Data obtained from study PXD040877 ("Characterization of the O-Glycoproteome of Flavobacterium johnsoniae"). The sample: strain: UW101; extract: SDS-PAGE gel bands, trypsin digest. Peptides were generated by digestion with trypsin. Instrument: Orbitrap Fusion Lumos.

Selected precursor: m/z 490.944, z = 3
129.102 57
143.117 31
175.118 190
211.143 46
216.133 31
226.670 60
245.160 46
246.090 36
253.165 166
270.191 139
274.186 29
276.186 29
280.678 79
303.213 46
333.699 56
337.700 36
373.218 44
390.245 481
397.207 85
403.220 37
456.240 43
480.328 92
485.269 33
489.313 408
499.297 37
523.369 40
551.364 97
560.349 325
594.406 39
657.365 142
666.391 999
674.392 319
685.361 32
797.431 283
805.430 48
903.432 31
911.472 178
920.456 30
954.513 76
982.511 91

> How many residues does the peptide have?
13 residues in total.

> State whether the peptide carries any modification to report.
Negative.

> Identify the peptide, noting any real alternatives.
IRPLADMNAVSKR
Estimated confidence: 99%

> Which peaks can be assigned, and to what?
666.391: b(6)
390.245: y(3)
489.313: y(4)
560.349: y(5)
674.392: y(6)
797.431: b(7)
175.118: y(1)
911.472: b(8)
253.165: b(2)-NH3
657.365: y(6)-NH3
270.191: b(2)
551.364: b(5)
480.328: b(4)
982.511: b(9)
397.207: internal PLAD
280.678: y(5)²⁺
954.513: a(9)
333.699: b(6)²⁺
805.430: y(7)
211.143: internal PL
245.160: y(4)²⁺
303.213: y(2)
373.218: y(3)-NH3
456.240: b(8)²⁺
523.369: a(5)
403.220: y(7)²⁺
337.700: y(6)²⁺
246.090: internal MN
485.269: parent-NH3³⁺
903.432: y(8)-NH3
216.133: internal SK
920.456: y(8)
276.186: b(5)²⁺

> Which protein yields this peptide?
Efflux transporter, RND family, MFP subunit (Fjoh_0906, A5FLI1), residues 132 to 144.

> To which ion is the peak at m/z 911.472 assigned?
m/z 911.472 is identified as b(8), representing the first 8 residues (IRPLADMN), charge 1+.

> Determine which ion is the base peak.
It is b(6) at m/z 666.391: the first 6 residues (IRPLAD), charge 1+.

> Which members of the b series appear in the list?
b2, b4, b5, b6, b7, b8 and b9.